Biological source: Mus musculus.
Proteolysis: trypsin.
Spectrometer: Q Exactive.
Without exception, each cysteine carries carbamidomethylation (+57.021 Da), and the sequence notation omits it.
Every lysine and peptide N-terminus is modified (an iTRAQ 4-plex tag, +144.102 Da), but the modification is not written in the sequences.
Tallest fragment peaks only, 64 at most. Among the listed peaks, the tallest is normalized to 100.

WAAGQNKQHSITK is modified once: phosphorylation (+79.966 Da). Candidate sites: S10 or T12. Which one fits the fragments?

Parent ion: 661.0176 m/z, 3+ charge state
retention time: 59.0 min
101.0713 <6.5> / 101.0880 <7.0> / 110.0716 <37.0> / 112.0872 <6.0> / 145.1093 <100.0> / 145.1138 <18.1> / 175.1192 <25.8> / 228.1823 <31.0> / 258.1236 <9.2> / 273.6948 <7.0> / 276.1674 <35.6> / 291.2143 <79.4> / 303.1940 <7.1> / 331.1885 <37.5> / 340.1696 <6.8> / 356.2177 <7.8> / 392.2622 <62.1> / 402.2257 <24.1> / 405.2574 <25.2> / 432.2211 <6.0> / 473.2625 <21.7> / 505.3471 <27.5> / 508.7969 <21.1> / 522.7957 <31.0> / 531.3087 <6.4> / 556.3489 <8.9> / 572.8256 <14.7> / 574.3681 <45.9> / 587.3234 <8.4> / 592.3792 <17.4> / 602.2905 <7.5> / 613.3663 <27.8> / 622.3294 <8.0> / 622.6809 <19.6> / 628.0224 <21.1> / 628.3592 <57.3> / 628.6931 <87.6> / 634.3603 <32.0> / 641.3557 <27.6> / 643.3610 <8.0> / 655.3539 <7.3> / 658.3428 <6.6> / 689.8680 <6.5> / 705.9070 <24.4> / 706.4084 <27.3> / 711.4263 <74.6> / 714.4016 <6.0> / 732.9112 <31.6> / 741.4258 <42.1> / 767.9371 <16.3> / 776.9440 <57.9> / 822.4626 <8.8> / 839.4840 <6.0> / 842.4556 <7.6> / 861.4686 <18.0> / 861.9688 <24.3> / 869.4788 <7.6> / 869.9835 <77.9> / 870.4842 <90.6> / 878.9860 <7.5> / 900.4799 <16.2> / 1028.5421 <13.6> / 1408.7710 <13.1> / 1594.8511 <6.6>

With the modification on S10 there is a fit to y2 at 392.2622 and y3 at 505.3471; with it on T12 there is not. site: S10 | peptide: WAAGQNKQHS[+79.9663]ITK.

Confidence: near certain
Peak labels: y1 = 291.2143; y2 = 392.2622; y3 = 505.3471; b1 = 331.1885; b2 = 402.2257; b3 = 473.2625; b5 = 658.3428; b7²⁺ = 522.7957; b9²⁺ = 655.3539; y4-H3PO4 = 574.3681; y5-H3PO4 = 711.4263; y5-H3PO4²⁺ = 356.2177; y6-H3PO4 = 839.4840; y7-H3PO4²⁺ = 556.3489; y8-H3PO4²⁺ = 613.3663; y10-H3PO4²⁺ = 705.9070; y11-H3PO4²⁺ = 741.4258; y12-H3PO4²⁺ = 776.9440; b10-H3PO4²⁺ = 689.8680; a1 = 303.1940; precursor-H3PO4³⁺ = 628.3592; int. QNKQ = 643.3610; Q immonium = 101.0713; H immonium = 110.0716; whole tag = 145.1093; precursor-H3PO4³⁺ 13C = 628.6931; y10-H3PO4²⁺ 13C = 706.4084